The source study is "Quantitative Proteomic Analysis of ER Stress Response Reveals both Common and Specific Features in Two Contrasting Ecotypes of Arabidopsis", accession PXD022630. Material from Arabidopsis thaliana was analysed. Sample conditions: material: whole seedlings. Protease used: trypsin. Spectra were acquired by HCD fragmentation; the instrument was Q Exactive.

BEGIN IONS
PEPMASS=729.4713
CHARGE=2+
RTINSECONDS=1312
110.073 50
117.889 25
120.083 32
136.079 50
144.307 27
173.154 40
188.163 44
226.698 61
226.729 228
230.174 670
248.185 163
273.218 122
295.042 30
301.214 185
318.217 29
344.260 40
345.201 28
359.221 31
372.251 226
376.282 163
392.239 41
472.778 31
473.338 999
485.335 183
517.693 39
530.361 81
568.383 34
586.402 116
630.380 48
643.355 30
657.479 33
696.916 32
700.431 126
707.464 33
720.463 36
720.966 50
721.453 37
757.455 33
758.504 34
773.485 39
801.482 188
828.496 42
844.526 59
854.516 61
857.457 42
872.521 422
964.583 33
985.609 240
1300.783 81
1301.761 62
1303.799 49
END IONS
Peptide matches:
#1 [+229.1629]-AALTNTAIPK[+229.1629] [98%]
Modifications: a TMT 6/10/11-plex tag on the N-terminus and a TMT 6/10/11-plex tag on K10
Formula: C60[13C]8H118N14[15N]2O18
Error: +17.9 ppm
Intensity explained: 70%
Cleavages seen: 8 of 9
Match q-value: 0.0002
Stretches of unproven order: T4-N5
Ions assigned:
cleaved tag	230.174
a1	273.218
b1	301.214
a2	344.260
b2	372.251
y1	376.282
y2	473.338
b3	485.335
b4-H2O	568.383
b5	700.431
p-H2O 2+	720.463
p-NH3 2+	720.966
y5	758.504
a6	773.485
b6	801.482
a7	844.526
b7-H2O	854.516
b7	872.521
b8	985.609